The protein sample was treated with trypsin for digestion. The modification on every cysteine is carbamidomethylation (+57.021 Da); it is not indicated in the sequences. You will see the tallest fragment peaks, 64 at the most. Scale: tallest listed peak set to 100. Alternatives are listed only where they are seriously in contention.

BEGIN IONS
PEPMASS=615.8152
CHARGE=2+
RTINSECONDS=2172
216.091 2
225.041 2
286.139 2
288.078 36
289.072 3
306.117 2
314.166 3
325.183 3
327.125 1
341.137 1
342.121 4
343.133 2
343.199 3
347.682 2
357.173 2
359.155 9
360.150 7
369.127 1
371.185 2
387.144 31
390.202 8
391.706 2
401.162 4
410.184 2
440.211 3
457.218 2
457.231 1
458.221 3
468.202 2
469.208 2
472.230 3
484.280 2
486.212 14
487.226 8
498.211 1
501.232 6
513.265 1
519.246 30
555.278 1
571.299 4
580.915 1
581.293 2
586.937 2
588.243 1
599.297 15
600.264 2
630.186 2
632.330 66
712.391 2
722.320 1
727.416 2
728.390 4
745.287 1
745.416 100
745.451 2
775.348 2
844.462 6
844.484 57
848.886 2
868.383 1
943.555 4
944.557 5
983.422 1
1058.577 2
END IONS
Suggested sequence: DGDVVLLENTR
Probability: 99%
Mods: none; Molecular formula: C51H87N15O20; Precursor error: -7.6 ppm; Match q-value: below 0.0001; Measured neutral mass: 1229.616 Da; Residues whose order the peaks leave open: D1-G2, N9-R11
Identified fragments: y6 = 745.416 | y5 = 632.330 | y7 = 844.484 | b3 = 288.078 | b4 = 387.144 | y4 = 519.246 | b6 = 599.297 | b5 = 486.212 | a4 = 359.155 | y3 = 390.202 | y4-H2O = 501.232 | y8 M+1 = 944.557 | y6-NH3 = 728.390 | a6 = 571.299 | y8 = 943.555 | a5 = 458.221 | internal DVV = 314.166 | internal GDVV = 371.185 | y6-H2O = 727.416 | internal LEN = 357.173 | b7 = 712.391 | y9 = 1058.577 | b5-H2O = 468.202 | b6-H2O = 581.293